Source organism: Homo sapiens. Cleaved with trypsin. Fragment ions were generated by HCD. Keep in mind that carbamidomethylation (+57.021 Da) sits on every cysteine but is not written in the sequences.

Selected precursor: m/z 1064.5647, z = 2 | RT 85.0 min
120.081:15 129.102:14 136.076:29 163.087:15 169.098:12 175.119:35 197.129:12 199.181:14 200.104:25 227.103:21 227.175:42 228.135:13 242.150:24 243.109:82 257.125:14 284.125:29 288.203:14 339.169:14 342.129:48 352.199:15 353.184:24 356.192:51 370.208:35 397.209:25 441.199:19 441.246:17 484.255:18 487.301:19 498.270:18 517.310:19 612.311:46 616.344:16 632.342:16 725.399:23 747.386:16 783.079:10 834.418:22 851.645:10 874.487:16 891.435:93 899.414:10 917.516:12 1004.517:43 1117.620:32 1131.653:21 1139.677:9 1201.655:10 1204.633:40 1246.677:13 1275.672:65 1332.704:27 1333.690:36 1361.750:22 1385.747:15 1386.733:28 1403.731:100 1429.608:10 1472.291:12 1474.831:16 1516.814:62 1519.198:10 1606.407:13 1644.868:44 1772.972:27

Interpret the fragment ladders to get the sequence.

Neutral mass 2127.115 Da (precursor m/z 1064.5647, 2+).

y series, read from the C-terminus, beginning at water plus a proton (19.018):
y1 175.119: +156.101 = R
y2 288.203: +113.084 = L/I
y4 487.301: +199.098 = a gap that could be A + Q
y5 616.344: +129.043 = E
y6 747.386: +131.042 = M
y7 834.418: +87.032 = S
y8 891.435: +57.017 = G
y9 1004.517: +113.082 = L/I
y11 1204.633: +200.116 = a gap that could be L/I + S, or T + V
y12 1275.672: +71.039 = A
y13 1403.731: +128.059 = Q
y14 1516.814: +113.083 = L/I
y15 1644.868: +128.054 = Q
Intact peptide (MH+) less the final y ion: 483.25 = unidentified residues

For the b series, read from the N-terminus and start from a proton (1.007):
b2 243.109: +242.102 = a gap that could be N + Q
b3 356.192: +113.083 = L/I
b4 484.255: +128.063 = Q
b5 612.311: +128.056 = Q
b6 725.399: +113.088 = L/I

What the steps support is <242.102>LQQLQA<200.116>LGSME<199.098>LR; they leave the rest open. L stands for leucine or isoleucine, which have the same mass.

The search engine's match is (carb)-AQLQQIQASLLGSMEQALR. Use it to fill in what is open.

(carb)-AQ weighs 242.102, for the gap of 242.102.
SL weighs 200.116, for the gap of 200.116.
QA weighs 199.096, for the gap of 199.098.
Peptide mass: 2127.111 Da (calculated).

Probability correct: 99%
Labelled peaks: 1403.731: y13, 891.435: y8, 243.109: b2, 1275.672: y12, 1516.814: y14, 356.192: b3, 612.311: b5, 1644.868: y15, 1004.517: y9, 227.175: internal LL, 1204.633: y11, 370.208: internal QLQ, 175.119: y1, 200.104: internal QA, 242.150: internal QL, 725.399: b6, 834.418: y7, 487.301: y4, 498.270: internal QLQQ, 484.255: b4, 441.246: internal QIQA, 616.344: y5, 747.386: y6, 288.203: y2, 339.169: b3-17, 199.181: internal LL-28, 257.125: internal QQ